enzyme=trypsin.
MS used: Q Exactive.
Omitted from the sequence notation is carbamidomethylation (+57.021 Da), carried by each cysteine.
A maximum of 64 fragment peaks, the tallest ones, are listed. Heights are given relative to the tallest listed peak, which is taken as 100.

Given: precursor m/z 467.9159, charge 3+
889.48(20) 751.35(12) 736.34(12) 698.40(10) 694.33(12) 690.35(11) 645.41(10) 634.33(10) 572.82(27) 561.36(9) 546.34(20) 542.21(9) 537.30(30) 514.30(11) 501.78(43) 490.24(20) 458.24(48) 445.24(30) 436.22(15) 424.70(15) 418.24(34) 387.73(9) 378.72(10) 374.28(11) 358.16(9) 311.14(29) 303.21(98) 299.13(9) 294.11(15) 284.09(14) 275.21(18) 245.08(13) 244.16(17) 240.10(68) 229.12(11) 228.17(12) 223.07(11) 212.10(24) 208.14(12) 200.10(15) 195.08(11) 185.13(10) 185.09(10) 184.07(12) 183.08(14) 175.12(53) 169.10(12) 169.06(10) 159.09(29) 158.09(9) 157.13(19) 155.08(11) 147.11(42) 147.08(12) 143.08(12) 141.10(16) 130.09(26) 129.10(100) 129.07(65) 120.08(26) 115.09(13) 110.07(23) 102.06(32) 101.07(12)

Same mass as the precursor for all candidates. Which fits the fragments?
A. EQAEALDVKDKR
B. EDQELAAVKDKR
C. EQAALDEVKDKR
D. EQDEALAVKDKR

Candidate C.

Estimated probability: 99%
Matched peaks: 175.12 = y1, 303.21 = y2, 418.24 = y3, 546.34 = y4, 645.41 = y5, 387.73 = y6++, 889.48 = y7, 445.24 = y7++, 501.78 = y8++, 537.30 = y9++, 572.82 = y10++, 158.09 = y1-NH3, 378.72 = y6-H2O++, 240.10 = b2-H2O, 311.14 = b3-H2O, 102.06 = a1, 358.16 = int. LDE, 101.07 = immonium Q